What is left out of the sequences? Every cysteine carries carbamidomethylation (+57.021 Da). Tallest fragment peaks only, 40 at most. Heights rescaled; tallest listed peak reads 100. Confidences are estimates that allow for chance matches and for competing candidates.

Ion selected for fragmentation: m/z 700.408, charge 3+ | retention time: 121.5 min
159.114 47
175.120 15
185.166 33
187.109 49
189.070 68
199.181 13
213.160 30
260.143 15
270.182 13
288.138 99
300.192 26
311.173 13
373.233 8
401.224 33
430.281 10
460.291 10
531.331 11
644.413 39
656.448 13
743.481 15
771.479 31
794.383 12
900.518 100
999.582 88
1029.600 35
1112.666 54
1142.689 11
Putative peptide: SVLVFTPNVLSAQVLAATLR
Assignment confidence: good, 90%
Calculated monoisotopic mass: 2098.2150 Da; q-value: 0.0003; Precursor neutral mass: 2098.202 Da
Marked peaks:
y1: 175.12
y4: 460.29
y5: 531.33
y6: 644.41
y7: 743.48
y10: 1029.60
y11: 1142.69
y17^2: 900.52
b2: 187.11
b3: 300.19
a2: 159.11
internal VL-28: 185.17
internal VL: 213.16
internal PNV: 311.17
Further peaks fit a co-eluting peptide: MGVLVEDLLALAR (2+), giving b2 189.07, b3 288.14, b4 401.22, y4 430.28, y6 656.45, y7 771.48, y9 999.58, y10 1112.67

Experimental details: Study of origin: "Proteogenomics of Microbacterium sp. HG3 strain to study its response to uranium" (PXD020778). The sample originates from Microbacterium sp. Sample details: strain: HG3. Enzyme: trypsin. Spectrometer: Q Exactive HF.